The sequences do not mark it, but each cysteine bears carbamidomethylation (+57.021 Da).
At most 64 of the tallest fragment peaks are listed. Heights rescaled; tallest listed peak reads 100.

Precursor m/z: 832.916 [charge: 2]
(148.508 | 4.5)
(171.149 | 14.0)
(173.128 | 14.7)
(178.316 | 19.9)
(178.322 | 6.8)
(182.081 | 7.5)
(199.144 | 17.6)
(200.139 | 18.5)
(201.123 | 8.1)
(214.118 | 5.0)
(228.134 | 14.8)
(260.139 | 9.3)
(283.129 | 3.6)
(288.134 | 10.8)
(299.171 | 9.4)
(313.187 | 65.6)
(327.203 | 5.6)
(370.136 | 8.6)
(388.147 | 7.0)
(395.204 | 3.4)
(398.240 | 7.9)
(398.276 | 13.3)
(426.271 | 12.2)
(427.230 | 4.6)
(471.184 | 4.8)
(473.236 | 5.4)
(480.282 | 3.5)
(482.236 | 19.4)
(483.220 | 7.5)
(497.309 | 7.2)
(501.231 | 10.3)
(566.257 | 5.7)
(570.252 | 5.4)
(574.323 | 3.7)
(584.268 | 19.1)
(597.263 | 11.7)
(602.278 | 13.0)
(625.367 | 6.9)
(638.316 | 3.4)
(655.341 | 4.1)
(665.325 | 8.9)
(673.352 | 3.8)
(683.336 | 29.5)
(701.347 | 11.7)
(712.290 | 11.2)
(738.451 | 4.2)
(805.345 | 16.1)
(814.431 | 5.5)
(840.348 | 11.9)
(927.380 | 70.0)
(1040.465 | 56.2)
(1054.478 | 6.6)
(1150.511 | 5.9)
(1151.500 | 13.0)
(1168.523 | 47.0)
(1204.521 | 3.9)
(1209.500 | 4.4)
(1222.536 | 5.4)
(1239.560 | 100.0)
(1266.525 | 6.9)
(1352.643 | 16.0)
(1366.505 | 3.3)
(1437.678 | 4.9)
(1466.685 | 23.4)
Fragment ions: 182.081 y1 | 395.204 y3 | 482.236 y4 | 597.263 y5 | 712.290 y6 | 840.348 y7 | 927.380 y8 | 1040.465 y9 | 1168.523 y10 | 1239.560 y11 | 1352.643 y12 | 1466.685 y13 | 199.144 b2 | 313.187 b3 | 426.271 b4 | 497.309 b5 | 625.367 b6 | 738.451 b7 | 1150.511 y10-H2O | 1151.500 y10-NH3 | 1222.536 y11-NH3 | 480.282 b5-NH3 | 171.149 a2 | 398.276 a4 | 173.128 internal LS-CO | 200.139 internal NI-CO | 201.123 internal LS | 214.118 internal VN | 228.134 internal NI | 299.171 internal NIA | 327.203 internal VNI | 398.240 internal VNIA | 427.230 internal NIAQ
Suggested sequence: VVNIAQLSQDDSGRY
Confidence: near certain
Molecular formula: C70H113N21O26 | Monoisotopic mass: 1663.8166 Da | Intensity explained: 71% | Cleavages seen: 12 of 14 | Protein: Polymeric immunoglobulin receptor (PIGR, P01833) | Residues: 94-108 | Species: Homo sapiens

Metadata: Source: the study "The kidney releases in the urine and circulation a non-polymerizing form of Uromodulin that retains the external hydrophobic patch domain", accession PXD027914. Organism(s): Homo sapiens. Proteolysis was carried out with chymotrypsin. The method of fragmentation was HCD.